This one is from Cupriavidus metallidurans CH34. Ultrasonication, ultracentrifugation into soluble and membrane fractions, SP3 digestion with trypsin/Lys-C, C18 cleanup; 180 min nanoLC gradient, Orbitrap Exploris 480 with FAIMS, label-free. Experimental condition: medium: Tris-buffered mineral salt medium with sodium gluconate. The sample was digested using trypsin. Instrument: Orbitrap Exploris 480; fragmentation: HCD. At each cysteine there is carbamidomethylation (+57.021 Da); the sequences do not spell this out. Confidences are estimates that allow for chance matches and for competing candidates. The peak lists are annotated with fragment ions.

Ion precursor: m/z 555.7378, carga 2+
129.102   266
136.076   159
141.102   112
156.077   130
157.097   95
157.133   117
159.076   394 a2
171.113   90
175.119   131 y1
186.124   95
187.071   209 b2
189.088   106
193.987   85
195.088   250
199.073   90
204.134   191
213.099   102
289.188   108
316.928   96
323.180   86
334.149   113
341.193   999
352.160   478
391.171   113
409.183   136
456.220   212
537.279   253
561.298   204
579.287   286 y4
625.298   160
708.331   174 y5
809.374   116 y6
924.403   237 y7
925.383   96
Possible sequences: {"DADTEFQER": "very strong, 99%"}
Modified residues: none
Precursor mass error: -1.3 ppm
Matched intensity: 24%
Backbone bonds with an ion: 5 of 8
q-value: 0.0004
Protein: DUF4124 domain-containing protein (Rmet_1459, Q1LND4)
Residues: 97-105
Taxon: Cupriavidus metallidurans
Residues the ladder does not order: D1-A2, F6-E8